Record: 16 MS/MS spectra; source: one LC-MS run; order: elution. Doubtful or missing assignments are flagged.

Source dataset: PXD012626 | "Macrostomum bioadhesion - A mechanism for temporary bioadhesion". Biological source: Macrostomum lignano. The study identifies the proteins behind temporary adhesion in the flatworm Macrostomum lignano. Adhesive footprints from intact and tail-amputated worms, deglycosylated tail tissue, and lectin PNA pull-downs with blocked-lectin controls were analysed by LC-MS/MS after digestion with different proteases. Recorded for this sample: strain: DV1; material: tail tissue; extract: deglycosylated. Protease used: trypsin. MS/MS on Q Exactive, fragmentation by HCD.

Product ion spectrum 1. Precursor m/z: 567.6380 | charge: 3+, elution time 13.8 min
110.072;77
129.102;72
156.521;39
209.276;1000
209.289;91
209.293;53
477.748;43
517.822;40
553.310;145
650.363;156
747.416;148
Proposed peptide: TKQHHQPPPPPPPSR (60%)
Observed mass: 1699.892 Da
Assignments:
  650.363 y6
  747.416 y7
  553.310 y5
  110.072 imm. H
  477.748 b8^2

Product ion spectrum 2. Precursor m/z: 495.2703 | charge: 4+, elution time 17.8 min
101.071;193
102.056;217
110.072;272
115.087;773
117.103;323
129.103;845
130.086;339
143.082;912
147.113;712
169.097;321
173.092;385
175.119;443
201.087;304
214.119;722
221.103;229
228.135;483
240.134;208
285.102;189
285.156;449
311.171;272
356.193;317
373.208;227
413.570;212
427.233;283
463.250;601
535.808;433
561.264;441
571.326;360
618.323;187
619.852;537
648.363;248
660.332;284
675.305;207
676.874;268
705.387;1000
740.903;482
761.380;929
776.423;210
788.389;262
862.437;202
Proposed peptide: AAAAAAAAGGGPASTQRPTKPR (99%)
Formula: C82H140N30O27
Observed mass: 1977.052 Da
Assignments:
  705.387 y14^2
  143.082 b2
  115.087 a2
  214.119 b3
  619.852 y11^2
  740.903 y15^2
  285.156 b4
  175.119 y1
  535.808 y9^2
  571.326 y10^2
  169.097 int. PA
  356.193 b5
  427.233 b6
  676.874 y13^2
  648.363 y12^2
  413.570 y11^3
  776.423 y16^2
  101.071 imm. Q

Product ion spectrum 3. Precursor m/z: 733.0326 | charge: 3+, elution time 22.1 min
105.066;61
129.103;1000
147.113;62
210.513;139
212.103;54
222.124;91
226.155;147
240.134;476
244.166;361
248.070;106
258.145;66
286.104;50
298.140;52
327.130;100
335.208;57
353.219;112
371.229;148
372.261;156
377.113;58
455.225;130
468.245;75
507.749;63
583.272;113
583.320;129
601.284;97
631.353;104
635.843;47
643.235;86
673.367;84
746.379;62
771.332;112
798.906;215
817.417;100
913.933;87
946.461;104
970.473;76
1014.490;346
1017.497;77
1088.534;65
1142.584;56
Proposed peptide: EKIDDPNDKKPEDWDKPK (99%)
Formula: C96H149N25O34
Observed mass: 2196.076 Da
Assignments:
  129.103 y1-H2O
  240.134 b2-H2O
  244.166 y2
  1014.490 y8
  798.906 y13^2
  372.261 y3
  371.229 b3
  226.155 y2-H2O
  455.225 int. PNDK
  583.320 int. PNDKK
  583.272 b5-H2O
  771.332 int. PEDWDK
  353.219 b3-H2O
  327.130 int. DPN
  601.284 b5
  913.933 y15^2
  643.235 int. PEDWD
  673.367 y5
  970.473 y16^2
  468.245 b4-H2O
  258.145 b2
  507.749 y8^2
  147.113 y1
  1142.584 y9
  212.103 int. PN
  635.843 y10^2

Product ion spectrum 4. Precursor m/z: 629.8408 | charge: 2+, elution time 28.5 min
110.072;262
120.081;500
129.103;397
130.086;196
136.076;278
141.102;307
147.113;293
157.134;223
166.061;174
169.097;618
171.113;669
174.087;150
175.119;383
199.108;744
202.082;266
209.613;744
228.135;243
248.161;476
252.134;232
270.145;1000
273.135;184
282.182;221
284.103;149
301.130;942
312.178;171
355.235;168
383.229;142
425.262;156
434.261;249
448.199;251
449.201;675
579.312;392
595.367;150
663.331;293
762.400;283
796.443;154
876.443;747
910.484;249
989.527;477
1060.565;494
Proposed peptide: TPAINVNDSVTK (90%)
Formula: C53H91N15O20
Observed mass: 1257.667 Da
Assignments:
  270.145 b3
  876.443 y8
  199.108 b2
  171.113 a2
  169.097 int. PA
  1060.565 y10
  989.527 y9
  248.161 y2
  129.103 y1-H2O
  579.312 y11^2
  141.102 int. PA-CO
  147.113 y1
  663.331 y6
  762.400 y7
  434.261 y4
  228.135 int. IN
  252.134 b3-H2O
  282.182 int. PAI
  130.086 y1-NH3
  355.235 a4
  383.229 b4

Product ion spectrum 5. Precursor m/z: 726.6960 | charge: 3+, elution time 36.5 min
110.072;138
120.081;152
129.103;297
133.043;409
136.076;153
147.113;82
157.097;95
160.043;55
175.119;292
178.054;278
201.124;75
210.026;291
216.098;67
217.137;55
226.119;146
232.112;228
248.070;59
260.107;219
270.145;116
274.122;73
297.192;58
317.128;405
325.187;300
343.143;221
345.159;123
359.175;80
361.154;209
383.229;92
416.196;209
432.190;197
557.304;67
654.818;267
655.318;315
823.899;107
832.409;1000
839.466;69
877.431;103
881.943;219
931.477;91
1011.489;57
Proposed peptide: GVC(cam)VVPGSGFGQRPGTYHFR (90%)
Formula: C97H144N30O26S
Observed mass: 2177.066 Da
Assignments:
  832.409 y15^2
  133.043 imm. C(cam)
  317.128 b3
  129.103 a2
  175.119 y1
  232.112 int. VC(cam)-CO
  260.107 int. VC(cam)
  881.943 y16^2
  416.196 b4
  136.076 imm. Y
  120.081 imm. F
  110.072 imm. H
  823.899 y15-NH3^2
  877.431 y7
  157.097 b2
  931.477 y17^2
  359.175 int. VC(cam)V
  1011.489 y18^2

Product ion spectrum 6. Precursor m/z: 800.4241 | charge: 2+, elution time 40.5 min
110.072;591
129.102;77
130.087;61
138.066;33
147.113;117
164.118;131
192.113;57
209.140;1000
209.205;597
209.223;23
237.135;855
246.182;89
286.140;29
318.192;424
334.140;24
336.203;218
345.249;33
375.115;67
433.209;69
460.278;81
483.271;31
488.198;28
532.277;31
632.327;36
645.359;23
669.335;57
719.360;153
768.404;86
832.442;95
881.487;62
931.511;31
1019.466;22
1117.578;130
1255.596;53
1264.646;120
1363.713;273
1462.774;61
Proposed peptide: HVVFGEVISGDDVVK (99%)
Formula: C72H114N18O23
Observed mass: 1598.834 Da
Assignments:
  209.140 a2
  237.135 b2
  110.072 imm. H
  318.192 b3-H2O
  1363.713 y13
  336.203 b3
  719.360 y7
  1117.578 y11
  1264.646 y12
  147.113 y1
  832.442 y8
  246.182 y2
  768.404 b7
  460.278 y4
  129.102 y1-H2O
  433.209 int. VFGE
  375.115 int. SGDD
  881.487 b8
  1462.774 y14
  130.087 y1-NH3
  669.335 b6
  1255.596 b12
  632.327 y6
  345.249 y3
  483.271 b4
  931.511 y9
  286.140 int. GEV
  334.140 int. FGE

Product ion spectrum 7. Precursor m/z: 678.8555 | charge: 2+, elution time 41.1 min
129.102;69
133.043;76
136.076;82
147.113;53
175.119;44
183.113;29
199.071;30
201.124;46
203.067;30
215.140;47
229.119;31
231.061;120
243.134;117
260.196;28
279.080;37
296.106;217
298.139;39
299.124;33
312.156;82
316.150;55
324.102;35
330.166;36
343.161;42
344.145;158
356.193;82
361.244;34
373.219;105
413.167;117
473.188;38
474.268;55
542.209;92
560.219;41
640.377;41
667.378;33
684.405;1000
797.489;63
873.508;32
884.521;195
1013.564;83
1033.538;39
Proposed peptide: DDLESIPLTPTR (99%)
Formula: C58H97N15O22
Observed mass: 1355.696 Da
Assignments:
  684.405 y6
  884.521 y8
  344.145 b3
  231.061 b2
  243.134 int. LE
  373.219 y3
  542.209 b5-H2O
  1013.564 y9
  312.156 int. LES-H2O
  356.193 y3-NH3
  797.489 y7
  474.268 y4
  316.150 a3
  215.140 int. LT
  201.124 int. SI
  175.119 y1
  560.219 b5
  473.188 b4
  330.166 int. LES
  667.378 y6-NH3
  229.119 int. DL
  203.067 a2
  183.113 int. SI-H2O

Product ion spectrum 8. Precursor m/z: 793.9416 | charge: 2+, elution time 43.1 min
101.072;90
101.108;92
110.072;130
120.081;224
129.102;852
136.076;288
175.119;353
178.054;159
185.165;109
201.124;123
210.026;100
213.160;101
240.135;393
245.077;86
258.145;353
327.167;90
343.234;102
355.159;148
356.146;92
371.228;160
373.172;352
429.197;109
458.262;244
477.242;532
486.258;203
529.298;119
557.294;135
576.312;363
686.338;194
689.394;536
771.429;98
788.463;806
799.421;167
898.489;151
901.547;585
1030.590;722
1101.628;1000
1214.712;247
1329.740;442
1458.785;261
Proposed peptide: KEDIAEIVLVGGSTR (99%)
Formula: C68H119N19O24
Observed mass: 1585.869 Da
Assignments:
  1101.628 y11
  788.463 y8
  1030.590 y10
  901.547 y9
  689.394 y7
  477.242 y5
  1329.740 y13
  240.135 b2-H2O
  576.312 y6
  175.119 y1
  258.145 b2
  373.172 b3
  1458.785 y14
  1214.712 y12
  458.262 a4
  486.258 b4
  686.338 b6
  799.421 b7
  898.489 b8
  355.159 b3-H2O
  557.294 b5
  529.298 a5
  185.165 int. IV-CO
  429.197 int. EDIA
  213.160 int. IV
  771.429 a7
  356.146 b3-NH3
  101.108 a1
  245.077 int. ED

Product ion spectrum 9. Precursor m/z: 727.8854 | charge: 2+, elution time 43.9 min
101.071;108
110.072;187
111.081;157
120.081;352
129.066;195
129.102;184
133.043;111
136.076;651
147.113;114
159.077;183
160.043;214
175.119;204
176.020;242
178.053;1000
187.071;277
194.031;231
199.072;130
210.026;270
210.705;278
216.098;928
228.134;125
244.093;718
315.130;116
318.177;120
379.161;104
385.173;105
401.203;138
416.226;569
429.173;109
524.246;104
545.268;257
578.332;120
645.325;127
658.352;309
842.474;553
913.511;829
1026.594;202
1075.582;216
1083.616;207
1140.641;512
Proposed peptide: DAGAGGLALAIEGPSR (99%)
Formula: C61H103N19O22
Observed mass: 1453.756 Da
Assignments:
  216.098 a3
  913.511 y9
  244.093 b3
  416.226 y4
  842.474 y8
  1140.641 y12
  658.352 y6
  187.071 b2
  545.268 y5
  1083.616 y11
  175.119 y1
  1026.594 y10
  129.066 int. AG
  159.077 a2
  228.134 int. GGL
  315.130 b4
  429.173 b6
  101.071 int. AG-CO
  524.246 b7-H2O

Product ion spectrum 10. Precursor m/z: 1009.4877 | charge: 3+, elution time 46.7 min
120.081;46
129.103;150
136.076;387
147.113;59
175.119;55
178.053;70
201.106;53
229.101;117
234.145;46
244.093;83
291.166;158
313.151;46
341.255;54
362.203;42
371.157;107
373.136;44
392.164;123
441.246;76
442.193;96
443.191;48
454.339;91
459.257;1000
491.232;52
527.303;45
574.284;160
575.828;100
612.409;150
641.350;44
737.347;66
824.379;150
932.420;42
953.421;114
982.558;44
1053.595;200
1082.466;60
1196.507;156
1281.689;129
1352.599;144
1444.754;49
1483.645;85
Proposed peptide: KVIISAPSADAPMYVMGVNEESYDPAGSK (99%)
Formula: C132H208N32O45S2
Species: Macrostomum lignano
Observed mass: 3025.441 Da
Assignments:
  459.257 y5
  136.076 imm. Y
  1053.595 b11
  574.284 y6
  291.166 y3
  1196.507 y11
  129.103 y1-H2O
  612.409 b6
  824.379 y8
  1352.599 y13
  1281.689 b13
  392.164 int. PMY
  229.101 int. PM
  953.421 y9
  371.157 int. PSAD
  575.828 b12^2
  442.193 int. PSADA
  454.339 b4
  1483.645 y14
  244.093 int. NE
  441.246 y5-H2O
  737.347 y7
  1082.466 y10
  147.113 y1
  341.255 b3
  201.106 int. PM-CO
  491.232 int. PMYV
  1444.754 b14
  313.151 int. PAGS
  234.145 y2
  527.303 b11^2
  641.350 b13^2
  982.558 b10
  373.136 int. NEE
  362.203 y4

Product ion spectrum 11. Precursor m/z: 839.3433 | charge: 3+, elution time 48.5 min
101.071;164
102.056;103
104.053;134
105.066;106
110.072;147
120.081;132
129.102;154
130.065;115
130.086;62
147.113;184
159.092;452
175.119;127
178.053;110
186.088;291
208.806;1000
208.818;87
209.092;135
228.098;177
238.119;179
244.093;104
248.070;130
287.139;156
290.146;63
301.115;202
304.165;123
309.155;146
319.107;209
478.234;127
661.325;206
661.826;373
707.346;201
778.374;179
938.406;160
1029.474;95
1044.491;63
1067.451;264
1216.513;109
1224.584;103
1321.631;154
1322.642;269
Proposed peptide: NADMSEEMQQDAVEC(cam)ATQAMEK (90%)
Formula: C97H158N28O42S4
Species: Macrostomum lignano
Observed mass: 2515.008 Da
Assignments:
  186.088 b2
  1067.451 y9
  301.115 b3
  707.346 y6
  147.113 y1
  778.374 y7
  101.071 imm. Q
  938.406 y8
  129.102 y1-H2O
  104.053 imm. M
  478.234 y4
  102.056 imm. E
  130.086 y1-NH3

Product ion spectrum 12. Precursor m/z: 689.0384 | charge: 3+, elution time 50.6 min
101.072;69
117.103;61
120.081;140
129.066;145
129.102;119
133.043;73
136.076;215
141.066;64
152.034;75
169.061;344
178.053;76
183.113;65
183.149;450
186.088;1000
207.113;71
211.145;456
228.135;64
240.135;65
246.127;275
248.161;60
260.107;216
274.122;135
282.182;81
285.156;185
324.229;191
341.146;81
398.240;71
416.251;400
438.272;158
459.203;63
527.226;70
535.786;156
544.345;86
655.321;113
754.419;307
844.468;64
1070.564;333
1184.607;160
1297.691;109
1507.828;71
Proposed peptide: GQVC(cam)LPIINPENWKPATK (99%)
Formula: C93H149N25O26S
Observed mass: 2064.093 Da
Assignments:
  186.088 b2
  211.145 int. LP
  183.149 int. LP-CO
  416.251 y4
  169.061 b2-NH3
  1070.564 y9
  754.419 y13^2
  246.127 int. C(cam)L-CO
  260.107 int. VC(cam)
  324.229 int. LPI
  285.156 b3
  1184.607 y10
  438.272 int. PIIN
  535.786 y9^2
  274.122 int. C(cam)L
  129.102 y1-H2O
  655.321 b6
  1297.691 y11
  544.345 y5
  341.146 int. NPE
  133.043 imm. C(cam)
  1507.828 y13
  398.240 y4-H2O
  527.226 int. PENW
  101.072 imm. Q
  844.468 y7
  228.135 int. QV
  248.161 y2

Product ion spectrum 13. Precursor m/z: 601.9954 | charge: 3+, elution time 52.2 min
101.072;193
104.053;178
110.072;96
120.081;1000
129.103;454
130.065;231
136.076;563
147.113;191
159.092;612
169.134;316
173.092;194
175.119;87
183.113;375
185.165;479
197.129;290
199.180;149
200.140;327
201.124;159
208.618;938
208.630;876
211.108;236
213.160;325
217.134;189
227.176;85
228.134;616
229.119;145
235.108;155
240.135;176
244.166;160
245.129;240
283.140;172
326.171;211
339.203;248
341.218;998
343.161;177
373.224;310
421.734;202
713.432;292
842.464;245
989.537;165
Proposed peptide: INIDFPVEYPFKPPK (90%)
Formula: C89H130N18O22
Observed mass: 1802.964 Da
Assignments:
  120.081 imm. F
  341.218 b3
  228.134 b2
  136.076 imm. Y
  129.103 y1-H2O
  200.140 a2
  373.224 int. PFK
  713.432 y6
  211.108 b2-NH3
  326.171 int. PVE
  147.113 y1
  343.161 int. NID
  244.166 y2

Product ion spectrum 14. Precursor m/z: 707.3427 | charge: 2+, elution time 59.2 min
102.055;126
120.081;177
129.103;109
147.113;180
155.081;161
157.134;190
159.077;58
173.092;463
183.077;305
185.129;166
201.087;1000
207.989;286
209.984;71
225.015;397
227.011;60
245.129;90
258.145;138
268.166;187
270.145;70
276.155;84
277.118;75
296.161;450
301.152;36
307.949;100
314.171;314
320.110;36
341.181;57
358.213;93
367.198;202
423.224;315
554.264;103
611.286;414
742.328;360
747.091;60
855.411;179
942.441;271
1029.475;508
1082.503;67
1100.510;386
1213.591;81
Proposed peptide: EALASSLMGMFEK (99%)
Formula: C61H100N14O20S2
Observed mass: 1412.671 Da
Assignments:
  201.087 b2
  1029.475 y9
  173.092 a2
  296.161 b3-H2O
  611.286 y5
  1100.510 y10
  742.328 y6
  423.224 y3
  314.171 b3
  183.077 b2-H2O
  942.441 y8
  367.198 b4-H2O
  157.134 int. AL-CO
  147.113 y1
  855.411 y7
  120.081 imm. F
  185.129 int. AL
  258.145 y2-H2O
  102.055 a1
  129.103 y1-H2O
  554.264 y4
  276.155 y2
  1213.591 y11
  277.118 int. FE
  1082.503 y10-H2O
  159.077 int. AS
  320.110 int. MGM

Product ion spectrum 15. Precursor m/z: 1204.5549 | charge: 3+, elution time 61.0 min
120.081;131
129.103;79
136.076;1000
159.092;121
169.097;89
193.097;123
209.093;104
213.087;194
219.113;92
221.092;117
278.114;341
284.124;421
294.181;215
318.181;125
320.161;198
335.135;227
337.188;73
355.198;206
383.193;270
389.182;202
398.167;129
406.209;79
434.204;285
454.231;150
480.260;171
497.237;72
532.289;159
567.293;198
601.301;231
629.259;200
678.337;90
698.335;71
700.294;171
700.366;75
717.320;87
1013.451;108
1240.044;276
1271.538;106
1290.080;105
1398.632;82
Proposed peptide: VGYNPDAVAFVPISGWHGDNMIEESNNMSWFK (90%)
Formula: C163H231N41O49S2
Observed mass: 3610.643 Da
Assignments:
  136.076 imm. Y
  284.124 int. PDA
  278.114 int. YN
  434.204 b4
  1240.044 y21^2
  383.193 int. PDAV
  601.301 int. PDAVAF
  335.135 int. GYN
  294.181 y2
  355.198 int. PISG
  629.259 b6-NH3
  567.293 y4
  320.161 b3
  213.087 int. PD
  480.260 y3
  700.294 b7-NH3
  454.231 int. PDAVA
  120.081 imm. F
  398.167 int. NPDA
  318.181 int. VAF
  193.097 int. GY-CO
  159.092 imm. W
  221.092 int. GY
  1013.451 y8
  1271.538 y10
  219.113 int. AF
  678.337 int. PISGWH
  717.320 b7
  1398.632 y24^2
  129.103 a2
  406.209 a4
  698.335 y5

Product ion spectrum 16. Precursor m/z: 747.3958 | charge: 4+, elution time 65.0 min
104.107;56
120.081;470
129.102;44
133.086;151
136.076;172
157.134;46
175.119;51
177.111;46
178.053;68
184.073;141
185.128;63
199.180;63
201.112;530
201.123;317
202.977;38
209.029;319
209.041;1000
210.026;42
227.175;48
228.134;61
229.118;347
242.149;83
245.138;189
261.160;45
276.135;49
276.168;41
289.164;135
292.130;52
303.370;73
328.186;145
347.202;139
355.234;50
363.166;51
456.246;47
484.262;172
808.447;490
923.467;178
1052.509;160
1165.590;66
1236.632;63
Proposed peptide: DLVQLLYETALLSSGFALEDPQVHATR (90%)
Formula: C134H212N34O43
Observed mass: 2985.554 Da
Assignments:
  808.447 y7
  120.081 imm. F
  229.118 b2
  201.123 a2
  923.467 y8
  136.076 imm. Y
  484.262 y4
  1052.509 y9
  328.186 b3
  347.202 y3
  242.149 int. QL
  1165.590 y10
  1236.632 y11
  199.180 int. LL-CO
  185.128 int. AL
  228.134 int. VQ
  292.130 int. SGF
  363.166 int. SGFA
  175.119 y1
  355.234 int. QLL
  276.135 int. GFA
  227.175 int. LL
  456.246 b4
  157.134 int. AL-CO
  276.168 y2